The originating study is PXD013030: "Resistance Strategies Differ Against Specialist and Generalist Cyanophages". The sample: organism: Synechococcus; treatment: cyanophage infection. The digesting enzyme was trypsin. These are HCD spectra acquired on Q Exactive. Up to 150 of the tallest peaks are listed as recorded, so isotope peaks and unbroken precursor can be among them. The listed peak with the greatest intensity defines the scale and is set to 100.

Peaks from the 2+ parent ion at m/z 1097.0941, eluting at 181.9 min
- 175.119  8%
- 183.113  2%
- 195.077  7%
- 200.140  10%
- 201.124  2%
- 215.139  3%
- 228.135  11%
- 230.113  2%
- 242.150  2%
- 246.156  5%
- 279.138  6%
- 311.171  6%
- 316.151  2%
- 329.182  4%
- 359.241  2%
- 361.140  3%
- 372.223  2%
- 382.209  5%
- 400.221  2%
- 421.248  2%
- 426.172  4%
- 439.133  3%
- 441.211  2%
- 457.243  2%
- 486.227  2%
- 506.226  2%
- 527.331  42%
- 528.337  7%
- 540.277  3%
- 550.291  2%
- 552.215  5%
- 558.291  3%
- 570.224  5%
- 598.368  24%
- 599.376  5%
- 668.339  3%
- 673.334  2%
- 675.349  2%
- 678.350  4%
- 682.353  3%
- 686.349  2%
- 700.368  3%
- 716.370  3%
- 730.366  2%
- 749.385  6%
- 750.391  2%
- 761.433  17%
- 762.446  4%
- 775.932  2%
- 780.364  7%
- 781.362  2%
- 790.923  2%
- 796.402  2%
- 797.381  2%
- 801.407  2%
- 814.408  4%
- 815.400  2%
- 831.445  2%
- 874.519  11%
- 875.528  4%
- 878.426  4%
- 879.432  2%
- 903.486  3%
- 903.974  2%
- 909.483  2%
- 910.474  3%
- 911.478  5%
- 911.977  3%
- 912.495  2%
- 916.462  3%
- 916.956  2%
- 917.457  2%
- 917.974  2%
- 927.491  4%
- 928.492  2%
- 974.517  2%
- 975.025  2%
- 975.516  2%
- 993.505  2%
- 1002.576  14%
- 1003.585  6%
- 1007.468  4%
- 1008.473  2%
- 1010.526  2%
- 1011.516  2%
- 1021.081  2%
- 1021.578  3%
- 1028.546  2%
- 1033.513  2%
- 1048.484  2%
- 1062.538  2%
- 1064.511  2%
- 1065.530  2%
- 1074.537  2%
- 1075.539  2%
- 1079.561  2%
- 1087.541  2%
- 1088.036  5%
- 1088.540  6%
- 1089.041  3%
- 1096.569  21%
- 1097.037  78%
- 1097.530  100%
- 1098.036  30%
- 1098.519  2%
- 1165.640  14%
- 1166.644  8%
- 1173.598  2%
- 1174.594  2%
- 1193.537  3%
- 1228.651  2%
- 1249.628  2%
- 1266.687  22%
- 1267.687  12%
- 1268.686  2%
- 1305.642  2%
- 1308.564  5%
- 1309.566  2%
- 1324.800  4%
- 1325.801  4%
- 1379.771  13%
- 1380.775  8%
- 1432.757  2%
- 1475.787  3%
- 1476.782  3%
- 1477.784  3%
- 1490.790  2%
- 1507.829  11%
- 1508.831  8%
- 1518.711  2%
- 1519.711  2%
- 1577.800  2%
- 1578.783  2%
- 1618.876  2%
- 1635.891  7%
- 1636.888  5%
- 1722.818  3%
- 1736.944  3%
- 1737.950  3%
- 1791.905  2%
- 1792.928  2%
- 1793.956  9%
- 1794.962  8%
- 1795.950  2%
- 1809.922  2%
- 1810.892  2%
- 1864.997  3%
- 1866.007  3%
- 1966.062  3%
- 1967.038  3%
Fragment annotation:
- y1, 175.119
- a2, 200.140
- int(IT), 215.139
- b2, 228.135
- int(TQ), 230.113
- int(QL), 242.150
- y2, 246.156
- b3-H2O, 311.171
- b3, 329.182
- y3, 359.241
- a4, 372.223
- b4-H2O, 382.209
- b4, 400.221
- b5, 457.243
- y5, 527.331
- y5+i, 528.337
- b6-H2O, 540.277
- b6, 558.291
- y6, 598.368
- y6+i, 599.376
- b7-H2O, 668.339
- b7, 686.349
- y7, 761.433
- b8-H2O, 796.402
- b8-NH3, 797.381
- b8, 814.408
- y8, 874.519
- y8+i, 875.528
- b9-H2O, 909.483
- b9, 927.491
- b9+i, 928.492
- y18-H2O²⁺, 974.517
- y18-H2O²⁺+i, 975.025
- y9, 1002.576
- y9+i, 1003.585
- b10-H2O, 1010.526
- b10-NH3, 1011.516
- b10, 1028.546
- y10, 1165.640
- y10+i, 1166.644
- b11-H2O, 1173.598
- b11-H2O+i, 1174.594
- y11, 1266.687
- y11+i, 1267.687
- y11+2i, 1268.686
- y12, 1379.771
- y12+i, 1380.775
- b13, 1432.757
- y13, 1507.829
- y13+i, 1508.831
- b14-H2O, 1577.800
- b14-NH3, 1578.783
- y14-NH3, 1618.876
- y14, 1635.891
- y14+i, 1636.888
- y15, 1736.944
- y15+i, 1737.950
- y16, 1793.956
- y16+i, 1794.962
- y17, 1864.997
- y17+i, 1866.007
Top candidate: NITAGTQQLTYQLYAPALAR
Match confidence: very high
Formula: C98H157N27O30; Calculated mass: 2192.1590 Da; Explained intensity: 45%; Bonds covered: 17 of 19; Measured neutral mass: 2192.174 Da; Order not shown by the fragments: N1-I2, P16-A17